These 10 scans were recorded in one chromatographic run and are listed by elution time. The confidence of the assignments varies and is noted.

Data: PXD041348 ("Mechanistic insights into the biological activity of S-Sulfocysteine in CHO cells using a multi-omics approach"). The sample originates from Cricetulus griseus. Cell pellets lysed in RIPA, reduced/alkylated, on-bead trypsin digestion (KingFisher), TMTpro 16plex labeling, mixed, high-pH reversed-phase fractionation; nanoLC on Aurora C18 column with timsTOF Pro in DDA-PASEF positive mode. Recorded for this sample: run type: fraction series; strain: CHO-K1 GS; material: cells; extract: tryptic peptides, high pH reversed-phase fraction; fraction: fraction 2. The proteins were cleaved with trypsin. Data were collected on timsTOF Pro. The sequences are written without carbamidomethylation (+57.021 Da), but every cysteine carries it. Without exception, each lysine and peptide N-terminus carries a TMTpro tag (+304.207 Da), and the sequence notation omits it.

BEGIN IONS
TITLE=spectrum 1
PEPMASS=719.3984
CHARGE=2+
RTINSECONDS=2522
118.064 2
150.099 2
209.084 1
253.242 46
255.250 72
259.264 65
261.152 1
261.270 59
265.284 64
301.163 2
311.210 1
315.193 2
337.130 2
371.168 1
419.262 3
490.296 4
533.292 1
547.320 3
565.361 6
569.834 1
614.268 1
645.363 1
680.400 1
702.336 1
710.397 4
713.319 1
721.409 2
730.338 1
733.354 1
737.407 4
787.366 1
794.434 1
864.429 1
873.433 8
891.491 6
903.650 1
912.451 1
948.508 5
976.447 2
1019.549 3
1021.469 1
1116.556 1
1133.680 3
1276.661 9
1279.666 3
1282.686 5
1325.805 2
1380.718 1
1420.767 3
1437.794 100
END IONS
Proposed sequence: NAGPGGDGGK [0.90]
PTMs: only the fixed ones
Error: -3.2 ppm
Matched intensity: 29%
Peak labels: 419.262: b_1, 490.296: b_2, 547.320: b_3, 565.361: y_3, 680.400: y_4, 710.397: precursor-H2O²⁺, 737.407: y_5, 794.434: y_6, 873.433: b_7, 891.491: y_7, 912.451: b_8-H2O, 948.508: y_8, 1019.549: y_9, 1437.794: precursor

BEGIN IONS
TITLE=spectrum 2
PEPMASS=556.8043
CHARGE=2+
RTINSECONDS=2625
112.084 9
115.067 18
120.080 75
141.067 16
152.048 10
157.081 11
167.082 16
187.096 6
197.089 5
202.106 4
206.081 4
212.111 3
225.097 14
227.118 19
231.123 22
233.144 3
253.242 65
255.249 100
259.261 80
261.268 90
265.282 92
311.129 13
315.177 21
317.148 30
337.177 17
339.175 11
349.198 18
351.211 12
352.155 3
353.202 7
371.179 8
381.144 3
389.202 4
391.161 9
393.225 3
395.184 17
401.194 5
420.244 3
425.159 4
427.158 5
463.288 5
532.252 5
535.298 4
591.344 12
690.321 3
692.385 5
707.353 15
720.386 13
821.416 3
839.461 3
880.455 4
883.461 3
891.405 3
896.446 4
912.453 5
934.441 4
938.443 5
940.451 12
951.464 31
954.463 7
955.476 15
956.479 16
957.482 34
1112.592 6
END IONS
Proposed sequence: TGQEFAR [0.90]
PTMs: only the fixed ones
Error: -0.6 ppm
Matched intensity: 12%
Peak labels: 120.080: immonium F, 393.225: y_3, 463.288: b_2, 591.344: b_3, 690.321: y_6-NH3, 707.353: y_6, 720.386: b_4

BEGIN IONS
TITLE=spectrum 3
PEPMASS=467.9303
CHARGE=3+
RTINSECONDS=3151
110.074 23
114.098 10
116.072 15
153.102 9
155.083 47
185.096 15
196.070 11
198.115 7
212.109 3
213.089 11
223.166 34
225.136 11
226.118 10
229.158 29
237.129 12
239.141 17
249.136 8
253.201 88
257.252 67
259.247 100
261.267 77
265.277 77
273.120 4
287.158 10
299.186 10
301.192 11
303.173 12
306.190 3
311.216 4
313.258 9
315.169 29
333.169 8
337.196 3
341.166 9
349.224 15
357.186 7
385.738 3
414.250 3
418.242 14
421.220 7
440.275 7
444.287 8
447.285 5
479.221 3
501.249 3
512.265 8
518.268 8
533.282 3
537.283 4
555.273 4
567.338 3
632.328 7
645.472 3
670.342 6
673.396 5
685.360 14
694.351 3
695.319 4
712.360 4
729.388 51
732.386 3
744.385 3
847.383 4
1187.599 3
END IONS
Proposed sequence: RPDPGALTDR [0.60]
Peak labels: 273.120: y_2-NH3, 337.196: b_3²⁺, 632.328: y_6, 673.396: b_3, 712.360: y_7-NH3, 729.388: y_7

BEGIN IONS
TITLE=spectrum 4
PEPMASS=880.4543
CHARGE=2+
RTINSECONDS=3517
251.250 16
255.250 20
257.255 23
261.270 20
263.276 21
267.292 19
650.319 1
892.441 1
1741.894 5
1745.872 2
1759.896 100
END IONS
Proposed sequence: QGCIEEQCK [0.90]
PTMs: only the fixed ones
Error: +2.9 ppm
Matched intensity: 45%
Peak labels: 650.319: b_3, 892.441: b_5, 1759.896: precursor

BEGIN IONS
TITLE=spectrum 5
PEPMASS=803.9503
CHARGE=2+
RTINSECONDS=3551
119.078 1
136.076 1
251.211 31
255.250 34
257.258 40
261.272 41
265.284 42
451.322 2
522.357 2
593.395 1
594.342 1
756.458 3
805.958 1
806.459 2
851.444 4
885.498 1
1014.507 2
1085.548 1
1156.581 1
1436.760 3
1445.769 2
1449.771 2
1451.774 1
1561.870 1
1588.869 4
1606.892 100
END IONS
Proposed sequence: TSTQEYAAK [0.90]
PTMs: only the fixed ones
Error: +0.1 ppm
Matched intensity: 37%
Peak labels: 136.076: immonium Y, 451.322: y_1, 522.357: y_2, 593.395: y_3, 594.342: b_3, 756.458: y_4, 851.444: b_5, 885.498: y_5, 1014.507: b_6, 1085.548: b_7, 1156.581: b_8, 1606.892: precursor

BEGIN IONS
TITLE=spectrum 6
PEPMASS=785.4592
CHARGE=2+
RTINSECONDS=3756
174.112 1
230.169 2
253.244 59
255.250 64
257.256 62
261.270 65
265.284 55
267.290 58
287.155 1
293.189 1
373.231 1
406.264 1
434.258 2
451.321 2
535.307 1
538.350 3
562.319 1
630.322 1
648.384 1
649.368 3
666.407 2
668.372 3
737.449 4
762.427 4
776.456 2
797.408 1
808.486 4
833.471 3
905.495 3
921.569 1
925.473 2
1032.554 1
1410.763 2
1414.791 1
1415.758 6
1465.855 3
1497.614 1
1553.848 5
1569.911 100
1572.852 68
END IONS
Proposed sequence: EQSLAAQSK [0.90]
PTMs: only the fixed ones
Error: +1.2 ppm
Matched intensity: 22%
Protein: Kinesin-like protein KIF11 (LOC113839111, A0A9J7HDL4)
Peak labels: 406.264: a_1, 434.258: b_1, 451.321: y_1, 538.350: y_2, 562.319: b_2, 666.407: y_3, 737.449: y_4, 762.427: b_4, 776.456: precursor-H2O²⁺, 808.486: y_5, 833.471: b_5, 921.569: y_6, 1569.911: precursor

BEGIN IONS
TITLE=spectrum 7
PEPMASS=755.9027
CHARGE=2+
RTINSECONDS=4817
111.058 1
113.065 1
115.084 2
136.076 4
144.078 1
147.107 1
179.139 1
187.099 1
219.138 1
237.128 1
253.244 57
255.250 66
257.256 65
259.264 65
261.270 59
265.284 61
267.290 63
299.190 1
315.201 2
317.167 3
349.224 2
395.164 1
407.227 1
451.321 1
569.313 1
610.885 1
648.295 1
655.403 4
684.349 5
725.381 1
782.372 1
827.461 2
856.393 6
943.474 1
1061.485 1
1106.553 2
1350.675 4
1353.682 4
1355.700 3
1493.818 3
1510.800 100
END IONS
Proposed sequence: TYDGDGFK [0.90]
PTMs: only the fixed ones
Error: -3.4 ppm
Matched intensity: 20%
Peak labels: 136.076: immonium Y, 451.321: y_1, 655.403: y_3, 684.349: b_3, 827.461: y_5, 856.393: b_5, 1510.800: precursor

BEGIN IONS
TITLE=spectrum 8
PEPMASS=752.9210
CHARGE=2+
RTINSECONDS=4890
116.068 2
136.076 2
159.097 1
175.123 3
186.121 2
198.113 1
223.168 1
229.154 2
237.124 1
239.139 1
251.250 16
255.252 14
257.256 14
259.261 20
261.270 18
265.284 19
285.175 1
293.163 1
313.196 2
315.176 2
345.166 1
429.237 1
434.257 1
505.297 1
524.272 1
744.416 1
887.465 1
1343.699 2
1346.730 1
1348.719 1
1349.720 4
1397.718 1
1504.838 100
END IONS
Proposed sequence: EALNVGSVAAGGR [0.90]
PTMs: only the fixed ones
Error: -3.7 ppm
Matched intensity: 43%
Peak labels: 434.257: b_1, 505.297: b_2, 744.416: precursor-NH3²⁺, 887.465: y_10, 1504.838: precursor

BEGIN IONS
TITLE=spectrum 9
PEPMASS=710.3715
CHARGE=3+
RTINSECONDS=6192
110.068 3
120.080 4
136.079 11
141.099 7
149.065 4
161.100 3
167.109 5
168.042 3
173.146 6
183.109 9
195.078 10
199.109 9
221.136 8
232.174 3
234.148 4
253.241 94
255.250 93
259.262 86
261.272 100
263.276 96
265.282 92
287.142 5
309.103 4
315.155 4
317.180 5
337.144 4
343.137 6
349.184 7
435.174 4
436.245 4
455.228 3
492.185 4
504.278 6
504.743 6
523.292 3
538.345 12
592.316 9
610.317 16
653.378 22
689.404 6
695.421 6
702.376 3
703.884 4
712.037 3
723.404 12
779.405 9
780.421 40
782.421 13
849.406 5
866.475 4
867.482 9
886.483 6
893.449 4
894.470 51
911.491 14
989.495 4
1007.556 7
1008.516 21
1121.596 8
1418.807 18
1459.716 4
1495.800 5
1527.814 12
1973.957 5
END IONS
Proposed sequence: MSSLGNINPEEDSK [0.99]
PTMs: only the fixed ones
Error: -1.9 ppm
Matched intensity: 22%
Protein: Phosphatase and actin regulator 4 (Phactr4, A0A8C2MU50)
Peak labels: 523.292: b_2, 538.345: y_2, 592.316: b_3-H2O, 610.317: b_3, 653.378: y_3, 723.404: b_4, 780.421: b_5, 782.421: y_4, 866.475: a_6, 893.449: y_5-H2O, 894.470: b_6, 1007.556: b_7, 1008.516: y_6, 1121.596: b_8, 1459.716: b_11-NH3

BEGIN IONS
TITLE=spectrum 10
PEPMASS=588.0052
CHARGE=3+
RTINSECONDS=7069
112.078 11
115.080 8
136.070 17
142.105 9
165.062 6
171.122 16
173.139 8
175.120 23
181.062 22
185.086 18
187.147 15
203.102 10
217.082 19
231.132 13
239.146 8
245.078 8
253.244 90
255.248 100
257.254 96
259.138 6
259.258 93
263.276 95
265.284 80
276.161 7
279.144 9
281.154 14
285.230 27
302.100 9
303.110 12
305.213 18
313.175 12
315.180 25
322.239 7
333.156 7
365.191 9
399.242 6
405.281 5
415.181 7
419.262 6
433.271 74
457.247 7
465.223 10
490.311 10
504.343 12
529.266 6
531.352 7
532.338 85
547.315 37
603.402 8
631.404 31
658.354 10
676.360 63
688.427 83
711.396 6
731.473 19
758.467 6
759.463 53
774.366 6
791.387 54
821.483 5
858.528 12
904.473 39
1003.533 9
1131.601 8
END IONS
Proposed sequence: QVVGAVIDEGLTTR [0.99]
PTMs: only the fixed ones
Error: -1.1 ppm
Matched intensity: 42%
Peak labels: 175.120: y_1, 259.138: y_2-NH3, 276.161: y_2, 305.213: whole tag, 405.281: a_1, 415.181: internal-IDEG, 433.271: b_1, 504.343: a_2, 532.338: b_2, 547.315: y_5, 603.402: a_3, 631.404: b_3, 658.354: y_6-H2O, 676.360: y_6, 688.427: b_4, 731.473: a_5, 759.463: b_5, 774.366: y_7-NH3, 791.387: y_7, 858.528: b_6, 904.473: y_8, 1003.533: y_9, 1131.601: y_11